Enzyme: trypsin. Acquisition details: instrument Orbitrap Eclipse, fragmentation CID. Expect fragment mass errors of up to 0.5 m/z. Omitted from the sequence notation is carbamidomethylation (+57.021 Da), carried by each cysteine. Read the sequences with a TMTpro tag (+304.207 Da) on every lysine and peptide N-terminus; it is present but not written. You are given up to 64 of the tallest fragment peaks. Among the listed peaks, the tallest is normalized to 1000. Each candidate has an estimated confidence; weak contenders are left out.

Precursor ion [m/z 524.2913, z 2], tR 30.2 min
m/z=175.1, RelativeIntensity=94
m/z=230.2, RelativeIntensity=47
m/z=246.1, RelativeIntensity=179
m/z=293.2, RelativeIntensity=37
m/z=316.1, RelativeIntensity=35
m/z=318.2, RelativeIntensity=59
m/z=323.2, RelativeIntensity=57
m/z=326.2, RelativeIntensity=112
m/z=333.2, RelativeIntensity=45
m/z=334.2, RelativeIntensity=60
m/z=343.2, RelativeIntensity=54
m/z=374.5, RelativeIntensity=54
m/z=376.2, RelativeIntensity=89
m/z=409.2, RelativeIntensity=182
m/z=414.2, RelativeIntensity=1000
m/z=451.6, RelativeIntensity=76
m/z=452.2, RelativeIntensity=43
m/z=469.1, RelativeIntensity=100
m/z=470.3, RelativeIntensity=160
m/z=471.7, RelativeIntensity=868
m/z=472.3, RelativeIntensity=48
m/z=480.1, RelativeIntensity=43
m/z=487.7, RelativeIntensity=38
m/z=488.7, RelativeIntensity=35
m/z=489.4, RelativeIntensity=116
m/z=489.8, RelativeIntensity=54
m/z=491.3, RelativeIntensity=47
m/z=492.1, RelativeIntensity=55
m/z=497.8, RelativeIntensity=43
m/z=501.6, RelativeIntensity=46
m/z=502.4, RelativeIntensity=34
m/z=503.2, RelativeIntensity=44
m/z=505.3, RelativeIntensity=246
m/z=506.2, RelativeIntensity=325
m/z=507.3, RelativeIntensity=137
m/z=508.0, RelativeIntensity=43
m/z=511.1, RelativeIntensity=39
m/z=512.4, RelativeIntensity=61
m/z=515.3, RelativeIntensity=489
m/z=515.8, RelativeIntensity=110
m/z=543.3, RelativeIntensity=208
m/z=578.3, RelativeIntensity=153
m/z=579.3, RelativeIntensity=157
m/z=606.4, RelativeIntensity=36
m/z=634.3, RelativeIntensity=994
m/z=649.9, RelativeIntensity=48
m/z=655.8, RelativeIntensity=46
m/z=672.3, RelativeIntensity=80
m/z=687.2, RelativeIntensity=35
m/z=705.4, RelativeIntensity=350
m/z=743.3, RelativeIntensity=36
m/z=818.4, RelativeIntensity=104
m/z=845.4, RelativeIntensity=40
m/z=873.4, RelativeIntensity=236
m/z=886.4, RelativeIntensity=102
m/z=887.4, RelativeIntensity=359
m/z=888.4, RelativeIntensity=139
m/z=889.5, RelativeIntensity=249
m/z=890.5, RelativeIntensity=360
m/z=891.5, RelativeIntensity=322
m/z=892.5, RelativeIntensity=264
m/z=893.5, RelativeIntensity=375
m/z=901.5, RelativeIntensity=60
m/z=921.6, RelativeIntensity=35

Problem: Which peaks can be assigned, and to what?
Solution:
- y1 +R, 175.1
- y2 +A, 246.1
- y3 +P, 343.2
- y4 +A, 414.2
- y5 +E, 543.3
- y6 +E, 672.3
- b1 +A, 376.2
- b2 +E, 505.3
- b3 +E, 634.3
- b4 +A, 705.4
- b6 +PA, 873.4
- y3-NH3, 326.2
- a3, 606.4
- prec-H2O^2, 515.3

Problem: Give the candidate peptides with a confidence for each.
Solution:
- AEEAPAR [99%]

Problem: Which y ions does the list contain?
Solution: y1, y2, y3, y4, y5 and y6.

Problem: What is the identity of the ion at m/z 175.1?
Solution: That peak, m/z 175.1, is y1: the last residue (R), charge 1+.